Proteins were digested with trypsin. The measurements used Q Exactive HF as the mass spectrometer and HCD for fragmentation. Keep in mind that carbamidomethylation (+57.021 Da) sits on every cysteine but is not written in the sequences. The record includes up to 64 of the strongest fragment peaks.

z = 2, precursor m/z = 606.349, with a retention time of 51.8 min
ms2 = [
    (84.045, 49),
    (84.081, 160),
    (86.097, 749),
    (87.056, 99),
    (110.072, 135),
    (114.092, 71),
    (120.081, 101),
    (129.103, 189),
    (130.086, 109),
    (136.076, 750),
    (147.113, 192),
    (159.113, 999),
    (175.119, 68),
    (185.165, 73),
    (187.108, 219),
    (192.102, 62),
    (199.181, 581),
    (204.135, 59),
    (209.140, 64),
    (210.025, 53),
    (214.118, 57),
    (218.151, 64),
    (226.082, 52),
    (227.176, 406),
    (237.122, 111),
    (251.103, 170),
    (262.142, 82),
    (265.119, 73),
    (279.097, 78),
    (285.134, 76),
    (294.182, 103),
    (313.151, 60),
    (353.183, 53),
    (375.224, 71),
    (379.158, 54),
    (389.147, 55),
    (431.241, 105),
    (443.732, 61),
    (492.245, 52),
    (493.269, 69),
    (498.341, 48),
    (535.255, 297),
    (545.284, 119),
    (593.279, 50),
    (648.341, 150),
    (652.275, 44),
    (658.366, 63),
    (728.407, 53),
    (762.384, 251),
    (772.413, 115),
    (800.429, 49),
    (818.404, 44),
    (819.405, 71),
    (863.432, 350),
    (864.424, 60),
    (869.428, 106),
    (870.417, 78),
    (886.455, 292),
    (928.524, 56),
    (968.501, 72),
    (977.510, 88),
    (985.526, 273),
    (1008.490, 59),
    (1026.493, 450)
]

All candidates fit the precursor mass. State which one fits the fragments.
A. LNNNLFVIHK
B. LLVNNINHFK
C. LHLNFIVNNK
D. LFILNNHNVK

LLVNNINHFK, listed as B.

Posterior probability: 0.99
Peak annotations: 86.097 [imm. L/I] | 199.181 [a2] | 227.176 [b2] | 886.455 [y7] | 985.526 [y8] | 147.113 [y1] | 129.103 [y1-H2O] | 84.081 [imm. K-NH3] | 110.072 [imm. H] | 545.284 [y4] | 772.413 [y6] | 130.086 [y1-NH3] | 869.428 [y7-NH3] | 431.241 [y3] | 294.182 [y2] | 120.081 [imm. F] | 87.056 [imm. N] | 968.501 [y8-NH3] | 493.269 [y8^2] | 658.366 [y5] | 443.732 [y7^2]